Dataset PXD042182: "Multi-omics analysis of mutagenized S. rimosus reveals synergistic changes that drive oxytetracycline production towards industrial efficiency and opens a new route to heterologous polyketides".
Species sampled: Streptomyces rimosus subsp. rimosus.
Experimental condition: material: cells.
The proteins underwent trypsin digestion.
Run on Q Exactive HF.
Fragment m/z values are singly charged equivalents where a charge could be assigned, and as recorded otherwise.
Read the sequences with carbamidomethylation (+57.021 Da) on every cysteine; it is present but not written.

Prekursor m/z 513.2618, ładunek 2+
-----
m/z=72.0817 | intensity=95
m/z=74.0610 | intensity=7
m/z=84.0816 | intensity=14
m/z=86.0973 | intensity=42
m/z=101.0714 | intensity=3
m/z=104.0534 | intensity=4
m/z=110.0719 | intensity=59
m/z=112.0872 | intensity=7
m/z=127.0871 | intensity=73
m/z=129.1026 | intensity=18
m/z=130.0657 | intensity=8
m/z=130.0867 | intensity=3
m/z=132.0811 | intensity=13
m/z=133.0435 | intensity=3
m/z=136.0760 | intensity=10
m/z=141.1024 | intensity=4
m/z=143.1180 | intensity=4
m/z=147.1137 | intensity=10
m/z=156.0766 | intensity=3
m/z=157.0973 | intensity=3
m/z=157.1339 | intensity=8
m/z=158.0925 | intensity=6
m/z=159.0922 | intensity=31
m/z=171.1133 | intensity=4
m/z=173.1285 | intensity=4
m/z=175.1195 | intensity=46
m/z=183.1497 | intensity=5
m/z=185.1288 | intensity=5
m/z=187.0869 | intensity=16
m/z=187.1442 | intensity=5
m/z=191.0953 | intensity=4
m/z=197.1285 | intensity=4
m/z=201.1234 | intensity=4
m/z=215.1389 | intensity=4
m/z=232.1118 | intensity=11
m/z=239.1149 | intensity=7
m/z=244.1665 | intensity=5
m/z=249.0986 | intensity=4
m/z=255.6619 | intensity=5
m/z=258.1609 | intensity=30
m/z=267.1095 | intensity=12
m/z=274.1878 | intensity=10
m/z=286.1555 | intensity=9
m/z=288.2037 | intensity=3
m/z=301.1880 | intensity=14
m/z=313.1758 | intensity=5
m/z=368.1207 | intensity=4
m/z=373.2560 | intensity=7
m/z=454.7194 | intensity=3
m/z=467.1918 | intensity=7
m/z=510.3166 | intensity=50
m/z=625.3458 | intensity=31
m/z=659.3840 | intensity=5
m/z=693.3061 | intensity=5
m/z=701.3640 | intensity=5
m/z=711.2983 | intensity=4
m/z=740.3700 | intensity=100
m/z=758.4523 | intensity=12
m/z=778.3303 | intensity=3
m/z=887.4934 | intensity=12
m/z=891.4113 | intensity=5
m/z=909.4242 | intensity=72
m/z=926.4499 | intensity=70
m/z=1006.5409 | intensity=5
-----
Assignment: VWDDHVVR (99%)
PTMs: none; Chemical formula: C46H68N14O13; Monoisotopic mass: 1024.5090 Da; Error: +0.0 ppm; Intensity explained: 62%; Protein match: 3-isopropylmalate dehydratase large subunit (leuC2, A0ABY3YYR6); Protein positions: 9-16
Peak identities: 740.3700 y6, 72.0817 immonium V, 909.4242 y7-NH3, 926.4499 y7, 110.0719 immonium H, 510.3166 y4, 175.1195 y1, 625.3458 y5, 159.0922 immonium W, 258.1609 a2, 274.1878 y2, 286.1555 b2, 112.0872 immonium R-NH3, 373.2560 y3, 467.1918 internal DDHV, 158.0925 y1-NH3, 313.1758 y5^2, 255.6619 y4^2, 368.1207 internal DDH, 454.7194 y7-H2O^2